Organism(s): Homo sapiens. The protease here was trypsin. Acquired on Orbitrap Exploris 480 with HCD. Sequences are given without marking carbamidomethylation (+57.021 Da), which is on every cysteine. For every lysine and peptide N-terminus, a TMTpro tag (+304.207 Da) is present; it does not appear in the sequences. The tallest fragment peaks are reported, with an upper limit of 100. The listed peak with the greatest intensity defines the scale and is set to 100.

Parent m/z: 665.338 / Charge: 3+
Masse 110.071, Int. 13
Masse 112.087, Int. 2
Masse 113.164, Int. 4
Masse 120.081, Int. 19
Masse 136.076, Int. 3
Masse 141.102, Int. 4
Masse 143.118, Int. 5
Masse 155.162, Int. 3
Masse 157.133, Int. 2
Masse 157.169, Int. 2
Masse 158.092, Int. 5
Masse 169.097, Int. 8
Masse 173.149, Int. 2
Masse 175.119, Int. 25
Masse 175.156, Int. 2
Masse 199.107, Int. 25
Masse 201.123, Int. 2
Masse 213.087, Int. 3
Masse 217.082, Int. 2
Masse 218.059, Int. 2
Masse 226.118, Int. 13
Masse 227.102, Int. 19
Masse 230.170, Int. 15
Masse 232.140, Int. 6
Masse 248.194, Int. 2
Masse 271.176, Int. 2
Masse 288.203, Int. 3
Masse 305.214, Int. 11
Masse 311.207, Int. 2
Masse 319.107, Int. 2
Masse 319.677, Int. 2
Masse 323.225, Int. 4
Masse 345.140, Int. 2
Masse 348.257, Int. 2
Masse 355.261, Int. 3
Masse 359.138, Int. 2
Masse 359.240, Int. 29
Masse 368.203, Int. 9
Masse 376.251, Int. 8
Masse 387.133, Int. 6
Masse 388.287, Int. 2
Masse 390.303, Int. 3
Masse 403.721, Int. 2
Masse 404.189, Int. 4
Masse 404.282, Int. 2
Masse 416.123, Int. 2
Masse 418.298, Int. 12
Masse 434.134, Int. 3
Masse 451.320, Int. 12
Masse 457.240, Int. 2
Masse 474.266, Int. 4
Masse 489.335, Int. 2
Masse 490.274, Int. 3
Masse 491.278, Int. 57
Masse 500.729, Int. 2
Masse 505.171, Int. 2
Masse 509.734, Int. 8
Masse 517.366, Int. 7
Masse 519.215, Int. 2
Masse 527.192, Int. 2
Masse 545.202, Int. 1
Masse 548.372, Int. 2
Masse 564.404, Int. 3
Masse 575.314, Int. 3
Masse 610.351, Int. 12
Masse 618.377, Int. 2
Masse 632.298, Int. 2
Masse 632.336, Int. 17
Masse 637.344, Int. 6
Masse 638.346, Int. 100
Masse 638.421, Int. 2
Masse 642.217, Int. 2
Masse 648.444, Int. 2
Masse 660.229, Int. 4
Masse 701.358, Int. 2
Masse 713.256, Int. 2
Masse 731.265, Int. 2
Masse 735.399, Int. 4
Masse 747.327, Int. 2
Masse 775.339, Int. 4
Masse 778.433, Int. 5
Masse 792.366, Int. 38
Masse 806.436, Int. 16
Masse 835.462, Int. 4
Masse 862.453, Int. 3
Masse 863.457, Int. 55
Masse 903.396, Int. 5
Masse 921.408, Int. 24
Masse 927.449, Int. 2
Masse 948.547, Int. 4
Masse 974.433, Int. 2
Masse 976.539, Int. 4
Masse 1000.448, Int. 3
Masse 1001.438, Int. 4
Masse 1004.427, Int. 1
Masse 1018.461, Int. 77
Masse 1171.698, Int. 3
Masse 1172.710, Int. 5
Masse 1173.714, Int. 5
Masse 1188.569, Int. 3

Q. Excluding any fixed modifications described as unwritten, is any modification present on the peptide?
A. No, there is none to report.

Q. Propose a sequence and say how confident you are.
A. ADFPAGIPECGTDALR
Assignment confidence: 0.99

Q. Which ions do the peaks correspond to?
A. {"112.087": "immonium R-NH3", "120.081": "immonium F", "141.102": "PA-CO internal", "158.092": "y1-NH3", "169.097": "PA internal", "175.119": "y1", "199.107": "PE-CO internal", "217.082": "TD internal", "218.059": "CG internal", "226.118": "PAG internal", "227.102": "PE internal", "271.176": "y2-NH3", "288.203": "y2", "305.214": "intact tag", "319.107": "CGT internal", "345.140": "GTDA internal", "348.257": "a1", "359.240": "y3", "376.251": "b1", "387.133": "PEC internal", "434.134": "CGTD internal", "457.240": "y4-NH3", "474.266": "y4", "491.278": "b2", "500.729": "y9-H2O++", "509.734": "y9++", "545.202": "PECGT internal", "575.314": "y5", "610.351": "a3", "632.336": "y6", "638.346": "b3", "660.229": "PECGTD internal", "735.399": "b4", "775.339": "y7-NH3", "792.366": "y7", "806.436": "b5", "835.462": "a6", "863.457": "b6", "903.396": "y8-H2O", "921.408": "y8", "948.547": "a7", "976.539": "b7", "1000.448": "y9-H2O", "1001.438": "y9-NH3", "1018.461": "y9", "1188.569": "y11"}

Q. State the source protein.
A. Valine--tRNA ligase (VARS1, P26640), residues 908 to 923.